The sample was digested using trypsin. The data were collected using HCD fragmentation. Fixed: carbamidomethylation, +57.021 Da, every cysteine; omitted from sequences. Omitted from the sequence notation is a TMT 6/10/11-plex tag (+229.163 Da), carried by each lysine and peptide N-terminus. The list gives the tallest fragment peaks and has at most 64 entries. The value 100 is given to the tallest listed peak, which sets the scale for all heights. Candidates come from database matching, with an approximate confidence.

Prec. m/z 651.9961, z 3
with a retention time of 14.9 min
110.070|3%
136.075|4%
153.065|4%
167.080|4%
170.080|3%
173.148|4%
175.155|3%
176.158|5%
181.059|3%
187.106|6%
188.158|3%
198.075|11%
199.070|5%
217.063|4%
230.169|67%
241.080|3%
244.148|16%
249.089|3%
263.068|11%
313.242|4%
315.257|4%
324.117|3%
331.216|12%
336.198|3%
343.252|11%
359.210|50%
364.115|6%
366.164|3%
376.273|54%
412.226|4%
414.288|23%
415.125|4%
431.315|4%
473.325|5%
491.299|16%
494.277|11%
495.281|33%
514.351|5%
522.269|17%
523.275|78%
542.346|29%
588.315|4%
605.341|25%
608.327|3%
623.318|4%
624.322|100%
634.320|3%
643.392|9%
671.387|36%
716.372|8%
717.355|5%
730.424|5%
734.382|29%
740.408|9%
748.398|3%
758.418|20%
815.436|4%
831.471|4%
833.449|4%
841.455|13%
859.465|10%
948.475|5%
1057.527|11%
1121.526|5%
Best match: LAQESTM(+15.99)DVENDK
Posterior probability: 99%
Runners-up: n/a
Theoretical neutral mass: 1952.9767 Da
Intensity explained: 49%
Bond coverage: 12 of 12
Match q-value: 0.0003
Identified fragments: y1 376.273, y2 491.299, y3 605.341, y4 734.382, y5 833.449, y6 948.475, b1 343.252, b2 414.288, b3 542.346, b4 671.387, b5 758.418, b6 859.465, b8 1121.526, y3-NH3 588.315, y4-H2O 716.372, y4-NH3 717.355, y5-H2O 815.436, b5-H2O 740.408, b6-H2O 841.455, b8-CH4SO 1057.527, a1 315.257, a3 514.351, a4 643.392, a5 730.424, a6 831.471, TM(+15.99)D internal 364.115, cleaved tag 230.169